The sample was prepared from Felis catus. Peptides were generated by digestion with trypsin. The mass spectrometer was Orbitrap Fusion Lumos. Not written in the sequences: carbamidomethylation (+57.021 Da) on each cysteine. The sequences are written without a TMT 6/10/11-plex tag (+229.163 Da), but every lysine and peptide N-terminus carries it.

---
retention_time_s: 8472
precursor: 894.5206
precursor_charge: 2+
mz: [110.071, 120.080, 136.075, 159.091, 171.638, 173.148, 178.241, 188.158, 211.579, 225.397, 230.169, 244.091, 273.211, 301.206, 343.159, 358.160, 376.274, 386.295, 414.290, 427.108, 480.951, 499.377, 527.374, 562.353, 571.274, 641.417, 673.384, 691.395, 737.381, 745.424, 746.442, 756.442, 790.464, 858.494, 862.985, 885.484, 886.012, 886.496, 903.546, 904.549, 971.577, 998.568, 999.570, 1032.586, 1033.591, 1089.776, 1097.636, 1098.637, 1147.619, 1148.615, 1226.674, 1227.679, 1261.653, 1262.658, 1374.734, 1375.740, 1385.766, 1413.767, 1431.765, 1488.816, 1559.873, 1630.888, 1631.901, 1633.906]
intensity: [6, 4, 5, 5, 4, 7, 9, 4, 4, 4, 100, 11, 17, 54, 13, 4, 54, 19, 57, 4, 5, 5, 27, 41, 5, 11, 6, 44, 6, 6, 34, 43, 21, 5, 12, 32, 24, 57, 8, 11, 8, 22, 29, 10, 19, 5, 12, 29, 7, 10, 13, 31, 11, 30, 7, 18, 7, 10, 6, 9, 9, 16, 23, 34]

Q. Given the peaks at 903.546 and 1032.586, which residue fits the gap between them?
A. For a gap of 129.040, the match is glutamate (E), with residue mass 129.043.

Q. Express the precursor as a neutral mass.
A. 1787.027 Da [(m/z − 1.00728) × 2].

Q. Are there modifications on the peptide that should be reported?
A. Modifications to report: none.

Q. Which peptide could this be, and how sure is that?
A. ALINDELVEWK (very strong)

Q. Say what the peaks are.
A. 376.27 (y1); 562.35 (y2); 691.40 (y3); 790.46 (y4); 903.55 (y5); 1032.59 (y6); 1147.62 (y7); 1261.65 (y8); 1374.73 (y9); 301.21 (b1); 414.29 (b2); 527.37 (b3); 641.42 (b4); 756.44 (b5); 885.48 (b6); 998.57 (b7); 1097.64 (b8); 1226.67 (b9); 673.38 (y3-18); 273.21 (a1); 386.30 (a2); 499.38 (a3); 343.16 (int IND); 358.16 (int DEL); 159.09 (imm. W); 230.17 (whole tag); 1148.62 (y7 iso1)

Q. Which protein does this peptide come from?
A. Signal transducer and activator of transcription (STAT1, A0ABI7ZKF4), residues 365 to 375.

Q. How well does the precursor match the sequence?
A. Calc. m/z 894.5190, error +1.8 ppm.